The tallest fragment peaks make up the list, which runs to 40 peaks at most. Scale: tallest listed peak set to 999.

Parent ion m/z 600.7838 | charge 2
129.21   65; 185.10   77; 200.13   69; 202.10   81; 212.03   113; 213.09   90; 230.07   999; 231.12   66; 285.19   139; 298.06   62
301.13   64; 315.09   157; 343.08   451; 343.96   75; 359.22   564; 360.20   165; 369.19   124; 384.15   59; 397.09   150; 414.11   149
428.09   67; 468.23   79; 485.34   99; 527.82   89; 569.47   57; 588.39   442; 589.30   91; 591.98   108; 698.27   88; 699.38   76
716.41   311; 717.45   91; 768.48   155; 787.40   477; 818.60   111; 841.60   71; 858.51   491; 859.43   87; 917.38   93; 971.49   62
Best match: DNIAAQGGDPSR
Confidence in the match: 0.99
Modifications: none; Molecular formula: C47H77N17O20; Calculated mass: 1199.5531 Da; Precursor mass error: -0.0 ppm; Intensity explained: 78%; Backbone bonds with an ion: 6 of 11; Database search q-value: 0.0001
Annotated peaks: 202.10: a(2), 212.03: b(2)-H2O, 230.07: b(2), 315.09: a(3), 343.08: b(3), 359.22: y(3), 360.20: y(3) 13C, 397.09: b(4)-NH3, 414.11: b(4), 468.23: b(5)-NH3, 485.34: b(5), 588.39: y(6), 589.30: y(6) 13C, 591.98: prec-H2O(2+), 698.27: y(7)-H2O, 716.41: y(7), 717.45: y(7) 13C, 787.40: y(8), 841.60: y(9)-NH3, 858.51: y(9), 859.43: y(9) 13C, 971.49: y(10)

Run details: Material from Methylorubrum extorquens PA1 was analysed. Conditions of this sample: strain: PA1; material: bacterial cells. Proteins were cut into peptides with trypsin. Acquisition details: instrument Orbitrap Fusion, fragmentation HCD. Expect fragment mass errors of up to 0.5 m/z.